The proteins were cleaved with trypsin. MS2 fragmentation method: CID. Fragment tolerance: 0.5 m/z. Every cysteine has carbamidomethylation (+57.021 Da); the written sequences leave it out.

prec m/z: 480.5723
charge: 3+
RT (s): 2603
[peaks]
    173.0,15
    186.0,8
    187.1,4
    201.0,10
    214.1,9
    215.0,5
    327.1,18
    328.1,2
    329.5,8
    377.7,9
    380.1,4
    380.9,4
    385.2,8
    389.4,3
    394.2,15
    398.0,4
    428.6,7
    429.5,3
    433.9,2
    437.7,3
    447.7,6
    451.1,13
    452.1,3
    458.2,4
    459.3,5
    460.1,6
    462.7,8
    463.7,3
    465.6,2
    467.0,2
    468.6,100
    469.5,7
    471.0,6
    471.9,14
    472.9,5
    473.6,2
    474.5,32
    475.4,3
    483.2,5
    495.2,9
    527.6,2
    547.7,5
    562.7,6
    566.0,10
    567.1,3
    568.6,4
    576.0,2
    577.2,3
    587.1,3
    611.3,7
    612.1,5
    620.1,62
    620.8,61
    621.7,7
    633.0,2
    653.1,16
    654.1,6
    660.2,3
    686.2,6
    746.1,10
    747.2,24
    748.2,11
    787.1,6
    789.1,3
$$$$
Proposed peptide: SLDKELTSDFER
Estimated probability: 99%
Theoretical neutral mass: 1438.6940 Da; Precursor error: +0.8 ppm; Share of listed intensity explained: 37%; Observed mass: 1438.695 Da; Stretches of unproven order: S1-L2, K4-L6, F10-R12
Assignments: 173.0 a2, 201.0 b2, 327.1 y5++, 377.7 y6++, 385.2 b7-H2O++, 394.2 b7++, 451.1 y3, 452.1 y3 iso1, 474.5 prec-H2O+++, 495.2 b9++, 562.7 y9++, 566.0 y4, 567.1 y4 iso1, 620.1 y10++, 653.1 y5, 654.1 y5 iso1, 686.2 b6